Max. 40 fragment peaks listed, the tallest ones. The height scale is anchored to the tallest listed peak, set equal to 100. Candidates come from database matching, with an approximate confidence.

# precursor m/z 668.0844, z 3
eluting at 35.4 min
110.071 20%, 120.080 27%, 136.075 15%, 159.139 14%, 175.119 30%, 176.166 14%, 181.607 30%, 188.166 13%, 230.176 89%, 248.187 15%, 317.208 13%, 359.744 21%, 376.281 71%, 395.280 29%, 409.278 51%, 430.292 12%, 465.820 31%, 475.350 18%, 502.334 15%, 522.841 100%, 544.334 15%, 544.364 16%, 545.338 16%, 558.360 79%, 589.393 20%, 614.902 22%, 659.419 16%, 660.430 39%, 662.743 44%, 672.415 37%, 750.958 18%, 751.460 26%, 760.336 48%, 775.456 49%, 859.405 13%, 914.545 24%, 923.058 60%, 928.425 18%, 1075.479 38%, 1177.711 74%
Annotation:
* 376.281 = y1 +K[+229.1629]
* 475.350 = y2 +V
* 589.393 = y3 +N
* 660.430 = y4 +A
* 359.744 = b2^2 +[+229.1629]-K[+229.1629]M
* 409.278 = b3^2 +V
* 465.820 = b4^2 +I
* 522.841 = b5^2 +N
* 558.360 = b6^2 +A
* 614.902 = b7^2 +L
Call: [+229.1629]-K[+229.1629]MVINALNANVK[+229.1629] [probable]
Chemical formula: C81[13C]12H163N20[15N]3O22S; Backbone bonds with an ion: 10 of 11; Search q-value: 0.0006; Taxon: Escherichia coli; Precursor neutral mass: 2001.231 Da; Residues the ladder does not order: K1-M2

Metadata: The origin of the sample is Escherichia coli. Conditions of this sample: strain: DH5-alpha; material: cell lysate digest; medium: LB broth. For digestion, trypsin was used. Fragment spectra were generated by HCD and measured on Orbitrap Fusion.